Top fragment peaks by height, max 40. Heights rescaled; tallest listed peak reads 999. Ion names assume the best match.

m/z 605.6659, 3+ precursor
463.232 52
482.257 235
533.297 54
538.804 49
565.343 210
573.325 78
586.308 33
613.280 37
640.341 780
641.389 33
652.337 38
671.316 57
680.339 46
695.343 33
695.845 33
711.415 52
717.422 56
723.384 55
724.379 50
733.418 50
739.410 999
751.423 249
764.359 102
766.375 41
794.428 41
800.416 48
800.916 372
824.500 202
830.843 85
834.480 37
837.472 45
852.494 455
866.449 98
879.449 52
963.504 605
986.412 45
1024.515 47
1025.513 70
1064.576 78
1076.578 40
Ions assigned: 482.257 (y8++); 538.804 (y9++); 565.343 (y5); 640.341 (b6); 680.339 (int. PDWPAL); 711.415 (a7); 739.410 (b7); 751.423 (y6); 824.500 (a8); 834.480 (b8-H2O); 852.494 (b8); 866.449 (y7); 963.504 (y8); 1064.576 (b10); 1076.578 (y9)
Best hit: RPSLADVIPDWPALHK
Match probability: 0.90
Elemental formula: C84H131N23O22
Matched intensity: 72%
Cleavages seen: 6 of 15
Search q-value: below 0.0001
Observed mass: 1813.976 Da

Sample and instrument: Sample source (organism): Adineta vaga. Experimental condition: material: whole animal soluble protein extract. Digestion protease: trypsin. Acquired on timsTOF Pro.